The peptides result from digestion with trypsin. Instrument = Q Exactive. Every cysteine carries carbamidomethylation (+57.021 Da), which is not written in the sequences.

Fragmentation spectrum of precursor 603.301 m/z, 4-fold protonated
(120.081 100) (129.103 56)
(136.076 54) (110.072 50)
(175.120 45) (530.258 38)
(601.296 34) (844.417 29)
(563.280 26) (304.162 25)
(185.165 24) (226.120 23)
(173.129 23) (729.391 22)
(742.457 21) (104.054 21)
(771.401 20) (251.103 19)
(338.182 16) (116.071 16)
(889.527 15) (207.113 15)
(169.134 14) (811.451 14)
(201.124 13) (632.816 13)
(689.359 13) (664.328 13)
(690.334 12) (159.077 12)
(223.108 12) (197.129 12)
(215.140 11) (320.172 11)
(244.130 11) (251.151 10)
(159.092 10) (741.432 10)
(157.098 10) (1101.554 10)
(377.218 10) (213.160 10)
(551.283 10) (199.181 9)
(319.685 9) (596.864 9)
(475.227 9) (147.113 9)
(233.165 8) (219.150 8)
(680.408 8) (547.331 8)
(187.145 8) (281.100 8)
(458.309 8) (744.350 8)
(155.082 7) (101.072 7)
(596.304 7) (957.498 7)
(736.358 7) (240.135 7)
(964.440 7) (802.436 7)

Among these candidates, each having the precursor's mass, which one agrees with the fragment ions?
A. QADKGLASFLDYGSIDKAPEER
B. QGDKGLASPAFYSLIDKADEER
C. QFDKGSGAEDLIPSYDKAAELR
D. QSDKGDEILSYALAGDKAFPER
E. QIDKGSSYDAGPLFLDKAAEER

A: QADKGLASFLDYGSIDKAPEER. Matched b and y ions stand at 12 for A, 2 for B, 2 for C, 2 for D and 2 for E.

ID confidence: near certain, 99%
Peak labels:
ion	m/z
imm(F)	120.081
imm(Y)	136.076
y1	175.120
y4	530.258
y5	601.296
y7	844.417
y2	304.162
y6	729.391
b8	771.401
y11^2	632.816
y12^2	690.334
y10	1101.554
y10^2	551.283
a1	101.072
b6-17	596.304
y8	957.498